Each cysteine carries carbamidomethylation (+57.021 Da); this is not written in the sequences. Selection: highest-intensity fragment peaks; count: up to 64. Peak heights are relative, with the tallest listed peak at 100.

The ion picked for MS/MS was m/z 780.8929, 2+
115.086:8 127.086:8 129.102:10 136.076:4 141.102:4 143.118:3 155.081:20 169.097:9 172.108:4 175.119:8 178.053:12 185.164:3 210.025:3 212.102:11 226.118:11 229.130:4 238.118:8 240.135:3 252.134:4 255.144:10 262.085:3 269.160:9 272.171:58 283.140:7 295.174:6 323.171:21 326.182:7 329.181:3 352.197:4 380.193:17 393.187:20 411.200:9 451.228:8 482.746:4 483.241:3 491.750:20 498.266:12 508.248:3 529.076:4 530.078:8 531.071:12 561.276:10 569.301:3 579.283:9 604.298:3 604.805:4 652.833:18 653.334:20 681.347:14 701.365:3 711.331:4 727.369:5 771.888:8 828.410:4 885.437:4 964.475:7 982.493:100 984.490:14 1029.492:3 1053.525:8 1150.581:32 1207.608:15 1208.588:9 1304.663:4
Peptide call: AGAGPGPAPGTGTAPEPR
Assignment confidence: 99%
Calculated mass: 1559.7692 Da | Species: Homo sapiens | Precursor neutral mass: 1559.771 Da
Explained peaks: 127.086 is internal GP-28, 141.102 is internal PA-28, 155.081 is internal GP, 169.097 is internal PA, 172.108 is a3, 175.119 is y1, 212.102 is internal GPG, 226.118 is internal AGP, 252.134 is internal PGP, 255.144 is y2-17, 272.171 is y2, 283.140 is internal GAGP, 323.171 is internal PGPA, 393.187 is b6-18, 411.200 is b6, 482.746 is y10-18^2, 483.241 is y10-17^2, 491.750 is y10^2, 498.266 is y4, 508.248 is b7, 561.276 is b8-18, 569.301 is y5, 579.283 is b8, 604.298 is y13^2, 604.805 is y13^2 13C, 652.833 is y14^2, 653.334 is y6-17, 681.347 is y15^2, 727.369 is y7, 771.888 is p-18^2, 828.410 is y8, 885.437 is y9, 964.475 is y10-18, 982.493 is y10, 1053.525 is y11, 1150.581 is y12, 1207.608 is y13, 1304.663 is y14

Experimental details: Origin (species): Homo sapiens. Sample conditions: run type: fraction series; material: post-mortem brain tissue; clinical group: dementia; fraction: ERLIC fraction 07. Fragmentation technique: HCD.